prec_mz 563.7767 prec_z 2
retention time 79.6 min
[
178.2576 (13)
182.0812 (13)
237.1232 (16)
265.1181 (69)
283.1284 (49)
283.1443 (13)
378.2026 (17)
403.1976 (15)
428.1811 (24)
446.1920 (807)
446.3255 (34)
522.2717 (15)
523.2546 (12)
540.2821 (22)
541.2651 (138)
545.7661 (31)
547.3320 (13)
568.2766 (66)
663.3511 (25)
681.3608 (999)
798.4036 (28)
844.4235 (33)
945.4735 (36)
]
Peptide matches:
#1 YFSGLIYTY (prob. 99%)
Chemical formula: C57H75N9O15 | Theoretical neutral mass: 1125.5383 Da | Explained intensity: 94% | Protein match: Myosin-11 (MYH11, P35749) | Position in protein: 109-117 | Species: Homo sapiens | Neutral mass: 1125.539 Da
Fragment ions: 182.0812 y1 +Y; 283.1284 y2 +T; 446.1920 y3 +Y; 568.2766 b5; 681.3608 b6 +I; 844.4235 b7 +Y; 945.4735 b8 +T; 265.1181 y2-H2O; 428.1811 y3-H2O; 541.2651 y4-H2O; 798.4036 y7-H2O; 663.3511 b6-H2O; 283.1443 a2; 540.2821 a5; 378.2026 int. IYT

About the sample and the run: Source species: Homo sapiens. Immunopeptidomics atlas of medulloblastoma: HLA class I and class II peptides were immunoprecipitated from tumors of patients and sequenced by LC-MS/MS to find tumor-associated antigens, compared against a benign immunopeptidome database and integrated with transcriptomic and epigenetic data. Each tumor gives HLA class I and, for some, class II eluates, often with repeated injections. There was no protease digestion in this experiment. Acquisition: CID on Orbitrap Fusion Lumos.